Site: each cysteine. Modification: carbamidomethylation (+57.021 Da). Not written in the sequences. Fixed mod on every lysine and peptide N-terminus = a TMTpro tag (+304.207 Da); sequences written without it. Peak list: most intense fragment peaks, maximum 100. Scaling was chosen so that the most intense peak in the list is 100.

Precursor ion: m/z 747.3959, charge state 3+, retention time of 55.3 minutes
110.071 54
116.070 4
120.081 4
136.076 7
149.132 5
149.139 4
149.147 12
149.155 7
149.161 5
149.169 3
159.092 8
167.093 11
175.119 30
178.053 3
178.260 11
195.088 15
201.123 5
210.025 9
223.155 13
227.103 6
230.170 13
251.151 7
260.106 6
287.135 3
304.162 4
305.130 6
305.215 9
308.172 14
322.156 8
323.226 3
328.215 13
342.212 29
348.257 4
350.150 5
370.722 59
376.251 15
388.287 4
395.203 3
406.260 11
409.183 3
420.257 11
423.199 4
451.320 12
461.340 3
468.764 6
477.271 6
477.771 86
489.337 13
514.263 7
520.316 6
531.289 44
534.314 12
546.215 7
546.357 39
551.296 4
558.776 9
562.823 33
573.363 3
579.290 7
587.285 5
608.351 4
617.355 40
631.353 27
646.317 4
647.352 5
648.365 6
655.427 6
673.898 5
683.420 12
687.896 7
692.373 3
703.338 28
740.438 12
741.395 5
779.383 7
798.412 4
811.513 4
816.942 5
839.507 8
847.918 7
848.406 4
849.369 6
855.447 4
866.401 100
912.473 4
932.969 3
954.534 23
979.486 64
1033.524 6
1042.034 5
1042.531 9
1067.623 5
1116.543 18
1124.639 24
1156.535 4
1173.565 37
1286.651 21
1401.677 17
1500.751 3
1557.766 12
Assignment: ALGHGVDLGHIYGDNLER
Estimated confidence: high
Modifications: only the fixed ones
Formula: C92[13C]7H155N27[15N]2O30
Calculated monoisotopic mass: 2239.1670 Da
Error: -0.5 ppm
Matched intensity: 77%
Cleavages seen: 17 of 17
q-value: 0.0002
From protein: Prostaglandin G/H synthase 1 (Ptgs1, P22437)
Position in protein: 225-242
Taxon: Mus musculus
Residues the ladder does not order: none
What each peak is:
- y7, 866.401
- b7²⁺, 477.771
- y8, 979.486
- b5²⁺, 370.722
- H immonium, 110.071
- y4, 531.289
- b3, 546.357
- y10, 1173.565
- b9²⁺, 562.823
- y1, 175.119
- b4²⁺, 342.212
- y6, 703.338
- b10²⁺, 631.353
- b9, 1124.639
- b7, 954.534
- y11, 1286.651
- y9, 1116.543
- y12, 1401.677
- GH internal, 195.088
- b1, 376.251
- LGH internal, 308.172
- HI-CO internal, 223.155
- b2, 489.337
- b8²⁺, 534.314
- b5, 740.438
- y14, 1557.766
- b4, 683.420
- b6²⁺, 420.257
- GH-CO internal, 167.093
- y9²⁺, 558.776
- cleaved tag, 305.215
- b6, 839.507
- y15²⁺, 847.918
- b11²⁺, 687.896
- Y immonium, 136.076
- y4-NH3, 514.263
- y14²⁺, 779.383
- HI internal, 251.151
- b7-H2O²⁺, 468.764
- y7-NH3, 849.369
- y10²⁺, 587.285
- b8, 1067.623
- p-H2O³⁺, 741.395
- b15²⁺, 912.473
- y2, 304.162
- a6, 811.513
- y5, 646.317
- DLGH internal, 423.199
- b14²⁺, 855.447
- y10-NH3, 1156.535
- a1, 348.257
- y13, 1500.751
- HGVD internal, 409.183
- y17²⁺, 932.969
- y2-NH3, 287.135
- a2, 461.340

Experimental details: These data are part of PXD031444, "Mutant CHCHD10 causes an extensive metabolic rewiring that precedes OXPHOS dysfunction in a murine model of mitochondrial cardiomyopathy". Organism: Mus musculus. Sample details: material: heart. The proteins underwent trypsin digestion. Measured on Orbitrap Fusion Lumos (HCD).